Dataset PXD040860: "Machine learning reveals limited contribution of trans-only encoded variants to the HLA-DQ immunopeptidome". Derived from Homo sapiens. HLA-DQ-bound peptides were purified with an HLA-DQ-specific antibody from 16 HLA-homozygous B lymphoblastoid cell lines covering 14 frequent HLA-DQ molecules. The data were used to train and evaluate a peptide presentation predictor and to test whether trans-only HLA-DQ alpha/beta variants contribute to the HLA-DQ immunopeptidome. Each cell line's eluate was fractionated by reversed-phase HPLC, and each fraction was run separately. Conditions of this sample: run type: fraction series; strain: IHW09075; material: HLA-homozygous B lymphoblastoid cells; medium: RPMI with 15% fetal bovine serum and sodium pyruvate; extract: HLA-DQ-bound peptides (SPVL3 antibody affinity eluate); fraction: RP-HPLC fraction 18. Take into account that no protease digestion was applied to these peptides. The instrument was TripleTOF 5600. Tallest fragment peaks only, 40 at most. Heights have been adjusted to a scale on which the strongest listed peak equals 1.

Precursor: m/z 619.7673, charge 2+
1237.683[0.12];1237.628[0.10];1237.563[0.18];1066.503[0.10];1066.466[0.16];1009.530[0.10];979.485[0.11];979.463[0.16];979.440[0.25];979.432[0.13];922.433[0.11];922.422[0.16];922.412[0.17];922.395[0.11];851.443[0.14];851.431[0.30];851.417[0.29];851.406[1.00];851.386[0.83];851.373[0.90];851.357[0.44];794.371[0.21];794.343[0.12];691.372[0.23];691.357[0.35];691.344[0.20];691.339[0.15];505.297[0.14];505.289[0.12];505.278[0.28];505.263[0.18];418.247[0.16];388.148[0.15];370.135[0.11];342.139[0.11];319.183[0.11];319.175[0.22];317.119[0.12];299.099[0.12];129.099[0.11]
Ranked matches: {"GDSGAGCWSVSGR": "confident, 99%"}
Calculated monoisotopic mass: 1237.5146 Da; Error: +4.4 ppm; Species: Homo sapiens; Precursor neutral mass: 1237.520 Da
Matched peaks: {"y8": 851.386, "y6": 691.357, "y5": 505.278, "y10": 979.440, "y3": 319.175, "y7": 794.371, "y11": 1066.466, "y9": 922.422, "y4": 418.247, "b5": 388.148, "b4-H2O": 299.099, "b4": 317.119, "b5-H2O": 370.135}